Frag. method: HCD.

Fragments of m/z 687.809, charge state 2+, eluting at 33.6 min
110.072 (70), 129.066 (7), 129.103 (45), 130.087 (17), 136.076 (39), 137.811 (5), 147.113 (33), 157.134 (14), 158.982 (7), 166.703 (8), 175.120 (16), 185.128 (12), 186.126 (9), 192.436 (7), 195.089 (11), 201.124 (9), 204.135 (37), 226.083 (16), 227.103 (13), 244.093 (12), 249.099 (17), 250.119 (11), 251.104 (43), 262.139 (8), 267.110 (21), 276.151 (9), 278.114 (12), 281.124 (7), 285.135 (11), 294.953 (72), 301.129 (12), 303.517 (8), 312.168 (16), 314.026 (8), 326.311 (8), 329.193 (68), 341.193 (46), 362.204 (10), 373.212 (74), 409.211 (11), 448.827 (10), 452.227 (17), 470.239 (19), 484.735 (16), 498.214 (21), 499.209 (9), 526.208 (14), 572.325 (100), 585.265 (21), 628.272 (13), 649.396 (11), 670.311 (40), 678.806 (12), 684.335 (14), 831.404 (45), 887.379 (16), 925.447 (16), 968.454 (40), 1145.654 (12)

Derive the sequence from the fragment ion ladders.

The precursor's neutral mass is 1373.603 Da, given m/z 687.809 and charge 2+.

y fragments, read from the C-terminus, starting with one water and one proton (19.018):
y1 147.113: +128.095 = K
y2 204.135: +57.022 = G
y3 341.193: +137.058 = H
y4 470.239: +129.046 = E
y5 585.265: +115.026 = D
y6 684.335: +99.070 = V
y7 831.404: +147.069 = F
y8 968.454: +137.050 = H
Step from the final y ion to the whole peptide (MH+): 406.16 = an open gap

What the steps support is <gap 406.16>HFVDEHGK; they leave the rest open.

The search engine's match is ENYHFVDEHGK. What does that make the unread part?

Gap 406.16 -> ENY (406.149)
Total: 1373.600 Da calculated, 1373.603 Da from the precursor.

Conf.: firm, 99%
Matched peaks: H immonium (110.072); y3 (341.193); y7 (831.404); y1-H2O (129.103); y8 (968.454); Y immonium (136.076); y2 (204.135); y1 (147.113); y5 (585.265); y4 (470.239); y4-H2O (452.227); y1-NH3 (130.087); b7-H2O (887.379); b2-H2O (226.083); y8²⁺ (484.735); y6 (684.335); b4-H2O (526.208); precursor-H2O²⁺ (678.806); b2 (244.093); y2-H2O (186.126)